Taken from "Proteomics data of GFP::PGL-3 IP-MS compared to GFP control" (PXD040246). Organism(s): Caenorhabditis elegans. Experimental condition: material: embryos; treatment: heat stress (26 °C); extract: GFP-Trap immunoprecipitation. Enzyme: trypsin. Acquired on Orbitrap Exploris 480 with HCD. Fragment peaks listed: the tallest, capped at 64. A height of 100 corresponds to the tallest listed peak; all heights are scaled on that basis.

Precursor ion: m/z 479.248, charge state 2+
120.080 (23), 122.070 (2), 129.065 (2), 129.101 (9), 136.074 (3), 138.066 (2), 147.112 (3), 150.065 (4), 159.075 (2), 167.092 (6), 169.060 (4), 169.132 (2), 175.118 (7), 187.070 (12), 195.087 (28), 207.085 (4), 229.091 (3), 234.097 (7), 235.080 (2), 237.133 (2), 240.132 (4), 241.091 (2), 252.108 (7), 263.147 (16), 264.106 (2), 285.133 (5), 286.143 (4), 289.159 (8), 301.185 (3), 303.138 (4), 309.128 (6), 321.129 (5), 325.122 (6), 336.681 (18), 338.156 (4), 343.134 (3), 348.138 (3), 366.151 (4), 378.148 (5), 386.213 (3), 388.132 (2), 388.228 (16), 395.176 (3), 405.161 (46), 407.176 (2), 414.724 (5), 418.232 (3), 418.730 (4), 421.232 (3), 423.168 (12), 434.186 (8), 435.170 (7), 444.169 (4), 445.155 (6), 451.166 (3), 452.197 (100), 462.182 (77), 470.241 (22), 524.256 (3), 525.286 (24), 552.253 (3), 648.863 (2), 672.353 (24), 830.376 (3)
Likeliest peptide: EGVFHVNR
Conf.: 99%
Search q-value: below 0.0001; From protein: Probable DNA polymerase delta small subunit (F12F6.7, Q19366); Residues: 161-168; Neutral mass: 956.481 Da; Order taken from the database: none
Annotation:
- imm. F, 120.080
- a2+, 159.075
- b2-H2O+, 169.060
- y1+, 175.118
- b2+, 187.070
- y4++, 263.147
- y2+, 289.159
- y5++, 336.681
- y6++, 386.213
- y3+, 388.228
- y7++, 414.724
- precursor-H2O++, 470.241
- y4+, 525.286
- b5-H2O+, 552.253
- y5+, 672.353